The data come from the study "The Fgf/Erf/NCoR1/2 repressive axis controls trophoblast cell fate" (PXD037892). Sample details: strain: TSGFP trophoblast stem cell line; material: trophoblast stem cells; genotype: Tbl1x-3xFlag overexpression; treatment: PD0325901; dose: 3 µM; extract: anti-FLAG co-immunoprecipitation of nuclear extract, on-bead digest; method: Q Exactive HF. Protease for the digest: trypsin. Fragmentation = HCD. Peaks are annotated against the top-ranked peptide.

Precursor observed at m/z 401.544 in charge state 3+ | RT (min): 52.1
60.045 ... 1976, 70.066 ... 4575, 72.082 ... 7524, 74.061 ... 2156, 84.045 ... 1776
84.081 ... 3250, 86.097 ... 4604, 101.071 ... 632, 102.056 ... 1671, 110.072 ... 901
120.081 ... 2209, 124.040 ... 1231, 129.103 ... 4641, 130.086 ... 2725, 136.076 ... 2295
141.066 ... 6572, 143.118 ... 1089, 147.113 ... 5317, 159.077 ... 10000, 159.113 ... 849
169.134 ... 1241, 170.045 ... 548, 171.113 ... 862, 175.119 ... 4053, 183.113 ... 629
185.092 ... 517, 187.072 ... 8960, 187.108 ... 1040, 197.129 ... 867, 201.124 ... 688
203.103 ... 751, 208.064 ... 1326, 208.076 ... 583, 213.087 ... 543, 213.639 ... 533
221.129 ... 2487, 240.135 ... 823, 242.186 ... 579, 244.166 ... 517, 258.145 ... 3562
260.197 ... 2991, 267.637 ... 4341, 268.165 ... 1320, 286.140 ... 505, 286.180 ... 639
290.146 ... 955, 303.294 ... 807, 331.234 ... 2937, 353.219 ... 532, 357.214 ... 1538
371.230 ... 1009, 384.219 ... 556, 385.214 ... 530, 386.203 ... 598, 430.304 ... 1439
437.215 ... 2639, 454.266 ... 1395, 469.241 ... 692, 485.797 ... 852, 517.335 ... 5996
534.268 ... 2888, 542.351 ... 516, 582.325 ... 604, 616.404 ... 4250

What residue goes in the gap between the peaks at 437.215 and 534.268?
They sit 97.053 apart, and that matches proline (P) (residue mass 97.053).

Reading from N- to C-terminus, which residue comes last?
R, arginine.

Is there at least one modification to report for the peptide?
No modifications to list.

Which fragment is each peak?
| m/z | ion |
|---|---|
| 60.05 | Imm-S |
| 70.07 | Imm-P |
| 72.08 | Imm-V |
| 84.05 | Imm-E-H2O |
| 84.08 | Imm-K-NH3 |
| 102.06 | Imm-E |
| 120.08 | Imm-F |
| 175.12 | y1 |
| 240.14 | b2-H2O |
| 258.15 | b2 |
| 267.64 | y4²⁺ |
| 268.17 | int PVA |
| 290.15 | y2 |
| 437.22 | y3 |
| 454.27 | b4 |
| 534.27 | y4 |
| 582.33 | b6 |

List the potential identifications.
KEPVAGSPFDR
Assignment confidence: 99%

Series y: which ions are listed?
y1, y2, y3 and y4.

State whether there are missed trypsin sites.
The number of missed sites is 1: after K1.

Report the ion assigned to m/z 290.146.
Ion: y2. m/z: 290.146. Corresponds to the last 2 residues (DR), charge 1+.